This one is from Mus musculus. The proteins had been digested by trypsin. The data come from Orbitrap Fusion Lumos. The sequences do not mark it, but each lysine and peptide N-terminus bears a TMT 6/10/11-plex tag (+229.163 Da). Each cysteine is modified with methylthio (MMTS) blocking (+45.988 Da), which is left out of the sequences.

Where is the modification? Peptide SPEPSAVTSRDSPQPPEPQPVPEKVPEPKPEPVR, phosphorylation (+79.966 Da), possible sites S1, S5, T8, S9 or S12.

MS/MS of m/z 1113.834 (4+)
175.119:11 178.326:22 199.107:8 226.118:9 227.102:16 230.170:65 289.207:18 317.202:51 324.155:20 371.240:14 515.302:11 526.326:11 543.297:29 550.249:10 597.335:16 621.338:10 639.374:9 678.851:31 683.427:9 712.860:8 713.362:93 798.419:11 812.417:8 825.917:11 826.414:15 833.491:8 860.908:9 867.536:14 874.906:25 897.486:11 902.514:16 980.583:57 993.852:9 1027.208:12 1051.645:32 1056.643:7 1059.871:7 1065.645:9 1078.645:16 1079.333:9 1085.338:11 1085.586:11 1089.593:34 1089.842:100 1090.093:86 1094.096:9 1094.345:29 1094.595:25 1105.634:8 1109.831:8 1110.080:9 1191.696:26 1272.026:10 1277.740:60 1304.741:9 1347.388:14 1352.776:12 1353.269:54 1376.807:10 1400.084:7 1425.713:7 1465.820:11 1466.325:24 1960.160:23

SPEPSAVTSRDS[+79.9663]PQPPEPQPVPEKVPEPKPEPVR, modified at S12. It is S12, and not S9, that fits b10++ at 621.338 and b11++ at 678.851. Checked against b10++ at 621.338 and b11++ at 678.851: S12 fits, no fit for T8. Putting the modification on S12 matches b11++ at 678.851, b6 at 798.419 and b7 at 897.486; putting it on S5 does not.

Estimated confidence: 90%
Ion assignments: b12-H3PO4++ at 713.362; intact tag at 230.170; y9 at 1277.740; y13++ at 980.583; b1 at 317.202; y7 at 1051.645; b11++ at 678.851; b3 at 543.297; b14++ at 874.906; y13 at 1960.160; int PEP at 324.155; a1 at 289.207; y15++ at 1078.645; int PE at 227.102; y5 at 597.335; b14-H3PO4++ isotope at 826.414; y11++ at 867.536; y3 at 371.240; y20++ at 1352.776; b14-H3PO4++ at 825.917; y7++ at 526.326; y1 at 175.119; b6 at 798.419; b7 at 897.486; a3 at 515.302; y10 at 1376.807; b10++ at 621.338; y9++ at 639.374; int PQ at 226.118; int VPEK at 683.427; int PE-CO at 199.107; b12-H3PO4 at 1425.713